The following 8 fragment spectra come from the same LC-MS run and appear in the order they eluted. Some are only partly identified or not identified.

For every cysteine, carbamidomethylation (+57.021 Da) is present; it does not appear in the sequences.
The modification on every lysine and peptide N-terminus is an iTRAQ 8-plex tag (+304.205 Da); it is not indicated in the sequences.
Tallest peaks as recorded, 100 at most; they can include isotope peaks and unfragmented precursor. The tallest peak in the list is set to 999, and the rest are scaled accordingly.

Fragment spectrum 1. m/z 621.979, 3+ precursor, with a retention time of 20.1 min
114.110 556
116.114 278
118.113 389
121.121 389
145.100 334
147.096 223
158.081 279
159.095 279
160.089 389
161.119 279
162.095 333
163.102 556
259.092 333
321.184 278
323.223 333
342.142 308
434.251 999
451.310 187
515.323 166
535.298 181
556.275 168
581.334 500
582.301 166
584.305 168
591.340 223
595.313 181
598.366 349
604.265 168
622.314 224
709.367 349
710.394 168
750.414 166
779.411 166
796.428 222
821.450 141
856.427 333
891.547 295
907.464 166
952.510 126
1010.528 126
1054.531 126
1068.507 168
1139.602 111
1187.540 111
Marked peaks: 451.31 is y1, 856.43 is y4, 1068.51 is y6, 434.25 is b1, 581.33 is b2, 709.37 is b3, 796.43 is b4, 907.46 is y5-CH4SO, 114.11 is reporter, 116.11 is reporter, 118.11 is reporter, 121.12 is reporter
Top candidate: EFQSPDEEM[+15.9949]K
Est. probability: 0.40
Next best: none close

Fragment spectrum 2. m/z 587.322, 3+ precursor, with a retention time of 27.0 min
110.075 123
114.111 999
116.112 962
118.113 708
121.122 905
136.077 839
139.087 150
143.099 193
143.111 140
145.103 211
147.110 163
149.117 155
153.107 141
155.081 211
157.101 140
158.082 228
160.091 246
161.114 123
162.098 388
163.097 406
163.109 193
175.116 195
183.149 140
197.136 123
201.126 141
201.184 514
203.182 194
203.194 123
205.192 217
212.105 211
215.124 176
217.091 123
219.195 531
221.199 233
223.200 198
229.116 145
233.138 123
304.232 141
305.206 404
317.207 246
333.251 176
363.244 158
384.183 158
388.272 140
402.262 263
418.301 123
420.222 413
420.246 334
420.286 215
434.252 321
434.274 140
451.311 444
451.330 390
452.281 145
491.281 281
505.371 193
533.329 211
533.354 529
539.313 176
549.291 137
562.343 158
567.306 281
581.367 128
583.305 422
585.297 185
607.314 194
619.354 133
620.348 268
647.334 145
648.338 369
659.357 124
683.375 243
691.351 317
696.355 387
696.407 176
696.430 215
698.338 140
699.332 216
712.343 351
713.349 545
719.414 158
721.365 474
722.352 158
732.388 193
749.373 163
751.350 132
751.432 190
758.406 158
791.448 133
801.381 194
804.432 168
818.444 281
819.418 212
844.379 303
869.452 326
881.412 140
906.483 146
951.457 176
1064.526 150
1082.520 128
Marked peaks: 451.31 is y1, 418.30 is b1, 533.33 is b2, 648.34 is b3, 1082.52 is b7, 562.34 is y2-NH3, 951.46 is b6-H2O, 1064.53 is b7-H2O, 620.35 is a3, 305.21 is intact tag, 114.11 is reporter, 116.11 is reporter, 118.11 is reporter, 121.12 is reporter
Top candidate: LDDM[+15.9949]SSLVQK
Est. probability: 0.45
Next best: none close

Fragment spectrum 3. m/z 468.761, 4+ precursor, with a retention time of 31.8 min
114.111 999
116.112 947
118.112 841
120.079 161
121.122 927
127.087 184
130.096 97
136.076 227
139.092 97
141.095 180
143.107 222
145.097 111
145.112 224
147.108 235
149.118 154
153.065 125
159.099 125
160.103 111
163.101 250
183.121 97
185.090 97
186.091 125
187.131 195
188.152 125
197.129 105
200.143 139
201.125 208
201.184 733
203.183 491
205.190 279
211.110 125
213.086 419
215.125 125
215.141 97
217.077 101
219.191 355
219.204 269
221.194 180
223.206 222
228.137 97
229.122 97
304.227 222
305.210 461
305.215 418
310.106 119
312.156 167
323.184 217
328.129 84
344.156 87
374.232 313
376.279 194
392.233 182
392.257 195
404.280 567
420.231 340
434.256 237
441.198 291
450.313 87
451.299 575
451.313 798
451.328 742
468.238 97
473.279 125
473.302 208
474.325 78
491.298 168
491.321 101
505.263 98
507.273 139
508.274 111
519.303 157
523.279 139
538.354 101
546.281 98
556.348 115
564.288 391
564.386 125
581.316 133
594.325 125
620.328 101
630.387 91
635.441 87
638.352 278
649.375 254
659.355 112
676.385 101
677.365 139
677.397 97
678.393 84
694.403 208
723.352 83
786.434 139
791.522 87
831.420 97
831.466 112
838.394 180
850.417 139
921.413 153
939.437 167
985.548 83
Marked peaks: 451.31 is y1, 635.44 is y3, 523.28 is b2, 594.33 is b3, 723.35 is b4, 838.39 is b5, 939.44 is b6, 921.41 is b6-H2O, 305.21 is intact tag, 114.11 is reporter, 116.11 is reporter, 118.11 is reporter, 121.12 is reporter
Top candidate: SMAEDTINAAIK
Est. probability: 0.90
Next best: none close
Monoisotopic mass: 1871.0284 Da
Bonds covered: 7 of 11

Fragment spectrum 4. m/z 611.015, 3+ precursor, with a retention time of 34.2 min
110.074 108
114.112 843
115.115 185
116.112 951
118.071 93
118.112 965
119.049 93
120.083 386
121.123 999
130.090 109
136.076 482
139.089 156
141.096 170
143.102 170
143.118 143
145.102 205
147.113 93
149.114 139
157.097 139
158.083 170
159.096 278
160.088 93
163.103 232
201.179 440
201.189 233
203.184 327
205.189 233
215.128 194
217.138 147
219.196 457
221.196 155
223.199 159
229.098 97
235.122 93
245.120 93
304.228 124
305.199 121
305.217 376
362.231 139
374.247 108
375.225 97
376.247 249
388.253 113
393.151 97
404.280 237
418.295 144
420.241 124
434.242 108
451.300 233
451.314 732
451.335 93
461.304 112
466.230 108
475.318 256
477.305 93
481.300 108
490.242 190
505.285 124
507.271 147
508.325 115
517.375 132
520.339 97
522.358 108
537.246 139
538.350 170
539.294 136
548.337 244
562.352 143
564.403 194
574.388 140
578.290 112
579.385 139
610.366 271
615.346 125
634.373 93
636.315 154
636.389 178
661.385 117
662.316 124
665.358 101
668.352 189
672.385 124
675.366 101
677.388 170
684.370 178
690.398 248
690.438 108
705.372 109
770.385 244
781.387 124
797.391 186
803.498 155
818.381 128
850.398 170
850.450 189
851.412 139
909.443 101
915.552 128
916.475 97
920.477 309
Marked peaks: 451.31 is y1, 564.40 is y2, 477.31 is b2, 548.34 is b3, 677.39 is b4, 920.48 is b6, 374.25 is y4-NH3^2, 520.34 is a3, 114.11 is reporter, 115.12 is reporter, 116.11 is reporter, 118.11 is reporter
Top candidate: TAAENEFVTLK
Est. probability: 0.70
Next best: none close

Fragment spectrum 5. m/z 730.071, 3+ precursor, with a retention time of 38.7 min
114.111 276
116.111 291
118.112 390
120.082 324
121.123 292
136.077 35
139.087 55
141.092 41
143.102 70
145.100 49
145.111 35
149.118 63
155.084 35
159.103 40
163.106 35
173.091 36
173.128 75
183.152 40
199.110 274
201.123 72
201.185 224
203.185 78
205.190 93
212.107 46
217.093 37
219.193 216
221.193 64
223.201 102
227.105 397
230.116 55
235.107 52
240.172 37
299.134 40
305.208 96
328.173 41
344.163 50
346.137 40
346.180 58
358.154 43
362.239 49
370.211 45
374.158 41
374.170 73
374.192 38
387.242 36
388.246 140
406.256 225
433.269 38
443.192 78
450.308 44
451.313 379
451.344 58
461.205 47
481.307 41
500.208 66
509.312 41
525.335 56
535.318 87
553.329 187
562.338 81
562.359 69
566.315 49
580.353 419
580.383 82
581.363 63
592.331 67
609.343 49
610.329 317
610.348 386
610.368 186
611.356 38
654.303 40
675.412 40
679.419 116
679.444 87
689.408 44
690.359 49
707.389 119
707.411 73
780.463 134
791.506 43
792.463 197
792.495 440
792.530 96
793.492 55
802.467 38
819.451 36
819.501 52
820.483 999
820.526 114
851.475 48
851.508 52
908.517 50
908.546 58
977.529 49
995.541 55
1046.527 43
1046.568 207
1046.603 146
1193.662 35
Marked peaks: 451.31 is y1, 580.35 is y2, 679.42 is y3, 780.46 is y4, 851.51 is y5, 908.55 is y6, 995.54 is y7, 406.26 is b1, 553.33 is b2, 610.35 is b3, 707.41 is b4, 820.48 is b5, 1046.57 is b7, 1193.66 is b8, 562.36 is y2-H2O, 535.32 is b2-H2O, 592.33 is b3-H2O, 802.47 is b5-H2O, 525.34 is a2, 374.17 is internal PEF, 305.21 is intact tag, 114.11 is reporter, 116.11 is reporter, 118.11 is reporter, 611.36 is b3 13C
Top candidate: TFGPIPEFSGATVEK
Est. probability: 0.99
Next best: none close
Monoisotopic mass: 2187.2037 Da
Bonds covered: 13 of 14

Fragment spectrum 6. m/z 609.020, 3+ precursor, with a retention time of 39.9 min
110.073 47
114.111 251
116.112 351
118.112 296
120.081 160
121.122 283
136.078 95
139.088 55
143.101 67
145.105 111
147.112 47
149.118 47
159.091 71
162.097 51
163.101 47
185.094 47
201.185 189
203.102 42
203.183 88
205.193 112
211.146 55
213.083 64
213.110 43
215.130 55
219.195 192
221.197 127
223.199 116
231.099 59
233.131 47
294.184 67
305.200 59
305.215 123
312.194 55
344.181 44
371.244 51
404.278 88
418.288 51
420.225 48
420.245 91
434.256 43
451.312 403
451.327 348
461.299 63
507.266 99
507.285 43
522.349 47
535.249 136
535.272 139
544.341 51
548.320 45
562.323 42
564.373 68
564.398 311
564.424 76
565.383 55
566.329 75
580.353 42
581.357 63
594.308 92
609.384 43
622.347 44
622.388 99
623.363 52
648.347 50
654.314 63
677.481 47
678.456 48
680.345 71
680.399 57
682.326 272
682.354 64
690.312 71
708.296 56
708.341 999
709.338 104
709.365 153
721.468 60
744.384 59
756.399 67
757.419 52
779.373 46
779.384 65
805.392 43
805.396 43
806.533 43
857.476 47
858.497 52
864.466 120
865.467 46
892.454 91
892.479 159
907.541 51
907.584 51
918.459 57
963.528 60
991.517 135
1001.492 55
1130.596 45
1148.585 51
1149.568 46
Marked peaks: 451.31 is y1, 564.40 is y2, 677.48 is y3, 806.53 is y4, 907.58 is y5, 507.27 is b2, 594.31 is b3, 708.34 is b4, 805.40 is b5, 1148.59 is b8, 680.35 is a4, 344.18 is internal LTE, 114.11 is reporter, 116.11 is reporter, 118.11 is reporter, 121.12 is reporter
Top candidate: SDSNPLTEILK
Est. probability: 0.99
Next best: none close
Monoisotopic mass: 1824.0454 Da
Bonds covered: 9 of 10

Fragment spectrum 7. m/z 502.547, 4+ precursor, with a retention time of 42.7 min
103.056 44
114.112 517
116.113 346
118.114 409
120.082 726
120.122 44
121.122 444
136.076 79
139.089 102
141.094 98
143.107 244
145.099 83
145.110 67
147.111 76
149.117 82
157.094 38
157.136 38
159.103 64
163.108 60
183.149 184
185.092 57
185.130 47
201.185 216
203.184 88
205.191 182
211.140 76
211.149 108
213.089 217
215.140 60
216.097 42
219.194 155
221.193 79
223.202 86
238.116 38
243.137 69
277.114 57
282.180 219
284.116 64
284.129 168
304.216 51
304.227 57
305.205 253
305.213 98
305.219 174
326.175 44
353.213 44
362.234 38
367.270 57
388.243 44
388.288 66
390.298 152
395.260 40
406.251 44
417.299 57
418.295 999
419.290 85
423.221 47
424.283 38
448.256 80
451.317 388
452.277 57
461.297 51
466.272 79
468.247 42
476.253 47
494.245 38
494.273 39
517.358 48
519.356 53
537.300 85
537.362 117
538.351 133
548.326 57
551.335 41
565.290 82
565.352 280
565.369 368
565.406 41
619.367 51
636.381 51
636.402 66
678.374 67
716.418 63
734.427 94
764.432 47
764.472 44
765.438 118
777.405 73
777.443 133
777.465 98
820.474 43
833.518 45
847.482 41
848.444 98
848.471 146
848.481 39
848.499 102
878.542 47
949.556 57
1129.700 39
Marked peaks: 451.32 is y1, 565.35 is y2, 636.40 is y3, 765.44 is y4, 878.54 is y5, 949.56 is y6, 418.30 is b1, 565.37 is b2, 777.44 is b4, 848.47 is b5, 548.33 is y2-NH3, 619.37 is y3-NH3, 466.27 is y6-H2O^2, 390.30 is a1, 537.36 is a2, 282.18 is internal APL, 305.21 is intact tag, 114.11 is reporter, 116.11 is reporter, 118.11 is reporter, 120.12 is reporter, 121.12 is reporter
Top candidate: LFPDAPLALEANK
Est. probability: 0.99
Next best: none close
Monoisotopic mass: 2006.1662 Da
Bonds covered: 10 of 12

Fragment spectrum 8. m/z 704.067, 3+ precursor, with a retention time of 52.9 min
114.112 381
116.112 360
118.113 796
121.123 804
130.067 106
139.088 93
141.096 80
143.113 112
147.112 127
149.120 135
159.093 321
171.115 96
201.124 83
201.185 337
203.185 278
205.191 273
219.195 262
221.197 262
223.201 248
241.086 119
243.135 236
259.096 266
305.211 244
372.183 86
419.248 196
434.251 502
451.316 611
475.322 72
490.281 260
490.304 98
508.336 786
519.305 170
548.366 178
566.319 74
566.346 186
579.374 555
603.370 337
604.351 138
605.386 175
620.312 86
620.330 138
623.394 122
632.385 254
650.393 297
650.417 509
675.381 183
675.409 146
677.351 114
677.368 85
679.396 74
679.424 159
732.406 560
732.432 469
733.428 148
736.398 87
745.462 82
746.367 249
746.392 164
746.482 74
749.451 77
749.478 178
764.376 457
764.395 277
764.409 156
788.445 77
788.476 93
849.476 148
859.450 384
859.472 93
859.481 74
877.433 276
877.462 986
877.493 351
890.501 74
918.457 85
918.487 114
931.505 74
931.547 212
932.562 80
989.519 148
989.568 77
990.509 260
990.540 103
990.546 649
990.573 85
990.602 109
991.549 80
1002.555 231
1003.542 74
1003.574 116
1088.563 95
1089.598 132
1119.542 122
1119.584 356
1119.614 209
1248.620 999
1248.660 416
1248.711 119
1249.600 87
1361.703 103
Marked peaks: 451.32 is y1, 508.34 is y2, 579.37 is y3, 650.42 is y4, 749.48 is y5, 434.25 is b1, 620.33 is b2, 677.35 is b3, 764.40 is b4, 877.46 is b5, 990.55 is b6, 1119.58 is b7, 1248.62 is b8, 1361.70 is b9, 746.37 is b4-H2O, 859.45 is b5-H2O, 849.48 is a5, 159.09 is W immonium, 305.21 is intact tag, 114.11 is reporter, 116.11 is reporter, 118.11 is reporter, 991.55 is b6 13C
Top candidate: EWGSLLEELVAAGK
Est. probability: 0.99
Next best: none close
Monoisotopic mass: 2109.1931 Da
Bonds covered: 13 of 13

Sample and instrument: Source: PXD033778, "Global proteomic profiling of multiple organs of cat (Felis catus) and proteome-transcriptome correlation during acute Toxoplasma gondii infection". The biological source of the sample is Felis catus. The sample: time: 7 days post-infection. Digest: trypsin. Spectra were acquired on TripleTOF 5600.